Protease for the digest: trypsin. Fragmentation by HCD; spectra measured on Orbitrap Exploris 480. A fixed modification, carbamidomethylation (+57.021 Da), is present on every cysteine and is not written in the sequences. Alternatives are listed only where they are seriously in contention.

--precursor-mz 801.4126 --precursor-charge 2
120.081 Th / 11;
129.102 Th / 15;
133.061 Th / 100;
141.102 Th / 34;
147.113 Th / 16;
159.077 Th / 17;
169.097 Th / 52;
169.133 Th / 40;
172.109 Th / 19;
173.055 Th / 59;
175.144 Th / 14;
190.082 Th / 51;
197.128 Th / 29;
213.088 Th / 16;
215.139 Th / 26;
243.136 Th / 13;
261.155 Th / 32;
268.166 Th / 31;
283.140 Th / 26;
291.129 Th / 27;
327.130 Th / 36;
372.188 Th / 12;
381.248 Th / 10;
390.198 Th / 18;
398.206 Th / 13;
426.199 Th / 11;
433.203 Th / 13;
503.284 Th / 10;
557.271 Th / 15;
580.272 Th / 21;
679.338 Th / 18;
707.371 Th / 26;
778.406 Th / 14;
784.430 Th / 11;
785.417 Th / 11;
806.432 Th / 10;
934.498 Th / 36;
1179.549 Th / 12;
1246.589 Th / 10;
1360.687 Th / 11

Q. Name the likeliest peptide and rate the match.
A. {"LEPDNVGVVVFGNDK": "99%"}

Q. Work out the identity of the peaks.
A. 147.113 is y1, 433.203 is y4, 580.272 is y5, 679.338 is y6, 778.406 is y7, 934.498 is y9, 243.136 is b2, 129.102 is y1-H2O, 215.139 is a2, 120.081 is immonium F

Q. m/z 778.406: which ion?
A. m/z 778.406 = y7; the last 7 residues (VVFGNDK), charge 1+.

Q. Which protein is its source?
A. ATP synthase F(1) complex subunit alpha, mitochondrial (ATP5F1A, P25705), residues 109 to 123.

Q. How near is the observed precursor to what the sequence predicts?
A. Compared with the calculated m/z (801.4121), the error amounts to +0.6 ppm.